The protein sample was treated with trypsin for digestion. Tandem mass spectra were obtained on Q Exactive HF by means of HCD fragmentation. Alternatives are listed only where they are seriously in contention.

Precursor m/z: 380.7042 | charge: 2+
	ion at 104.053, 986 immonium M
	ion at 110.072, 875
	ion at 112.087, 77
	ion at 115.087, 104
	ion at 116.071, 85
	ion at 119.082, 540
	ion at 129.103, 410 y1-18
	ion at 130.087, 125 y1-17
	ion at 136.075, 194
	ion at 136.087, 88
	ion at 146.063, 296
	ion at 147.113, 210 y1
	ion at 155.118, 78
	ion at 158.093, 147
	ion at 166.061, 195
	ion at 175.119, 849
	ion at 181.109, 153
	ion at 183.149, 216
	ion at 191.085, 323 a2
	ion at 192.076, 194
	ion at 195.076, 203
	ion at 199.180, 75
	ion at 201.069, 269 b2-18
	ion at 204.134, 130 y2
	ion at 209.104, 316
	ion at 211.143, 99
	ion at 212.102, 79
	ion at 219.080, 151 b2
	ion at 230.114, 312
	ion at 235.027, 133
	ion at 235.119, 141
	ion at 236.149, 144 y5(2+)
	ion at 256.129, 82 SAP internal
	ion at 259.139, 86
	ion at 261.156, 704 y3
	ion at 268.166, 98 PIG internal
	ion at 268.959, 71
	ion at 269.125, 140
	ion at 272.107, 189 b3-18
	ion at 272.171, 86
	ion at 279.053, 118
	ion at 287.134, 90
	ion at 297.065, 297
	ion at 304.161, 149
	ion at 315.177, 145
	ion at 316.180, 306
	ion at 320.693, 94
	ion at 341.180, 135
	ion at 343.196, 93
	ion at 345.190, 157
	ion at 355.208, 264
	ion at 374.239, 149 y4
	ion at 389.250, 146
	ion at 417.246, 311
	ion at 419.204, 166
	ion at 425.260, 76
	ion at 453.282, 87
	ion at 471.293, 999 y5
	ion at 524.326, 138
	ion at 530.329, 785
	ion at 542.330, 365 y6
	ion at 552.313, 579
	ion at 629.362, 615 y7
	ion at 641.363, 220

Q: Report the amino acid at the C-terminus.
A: Lysine (K)

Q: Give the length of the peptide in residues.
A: 8 residues.

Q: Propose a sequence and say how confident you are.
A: MSAPIGGK [almost certain]

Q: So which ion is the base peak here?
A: The ion at m/z 471.293 is y5, corresponding to the last 5 residues (PIGGK), charge 1+.